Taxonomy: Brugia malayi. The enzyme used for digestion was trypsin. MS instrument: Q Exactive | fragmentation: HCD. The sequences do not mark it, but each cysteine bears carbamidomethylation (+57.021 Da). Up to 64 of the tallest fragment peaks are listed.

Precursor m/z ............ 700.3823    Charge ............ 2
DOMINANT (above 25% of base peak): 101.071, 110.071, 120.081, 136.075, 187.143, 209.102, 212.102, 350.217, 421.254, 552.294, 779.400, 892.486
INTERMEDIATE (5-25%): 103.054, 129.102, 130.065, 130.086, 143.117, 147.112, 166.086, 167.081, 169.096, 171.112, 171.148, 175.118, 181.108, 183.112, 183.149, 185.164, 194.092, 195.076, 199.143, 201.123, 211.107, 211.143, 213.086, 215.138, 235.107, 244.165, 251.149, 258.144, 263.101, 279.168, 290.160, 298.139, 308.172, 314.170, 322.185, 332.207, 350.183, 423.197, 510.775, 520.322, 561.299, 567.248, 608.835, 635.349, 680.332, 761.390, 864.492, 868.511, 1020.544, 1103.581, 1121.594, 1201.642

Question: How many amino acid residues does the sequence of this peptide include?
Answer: 13 amino acid residues.

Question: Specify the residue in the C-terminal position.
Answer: Phenylalanine [F].

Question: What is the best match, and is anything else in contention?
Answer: VLHAVDSGLQTIF
Certainty: 0.99

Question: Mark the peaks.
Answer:
166.086 y1
279.168 y2
350.217 b3
421.254 b4
520.322 b5
635.349 b6
779.400 b8
892.486 b9
1020.544 b10
510.775 b10++
1121.594 b11
561.299 b11++
332.207 b3-H2O
761.390 b8-H2O
1103.581 b11-H2O
552.294 b11-H2O++
608.835 b12-H2O++
185.164 a2
864.492 a9
143.117 int. AV-CO
171.112 int. AV
181.108 int. HA-CO
187.143 int. TI-CO
209.102 int. HA
215.138 int. TI
251.149 int. LH
258.144 int. SGL
308.172 int. HAV
322.185 int. LHA
423.197 int. HAVD
101.071 imm Q
110.071 imm H
120.081 imm F

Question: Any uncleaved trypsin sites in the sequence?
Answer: No missed cleavages.

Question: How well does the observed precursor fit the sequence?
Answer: m/z calculated: 700.3826. Resulting error: -0.5 ppm.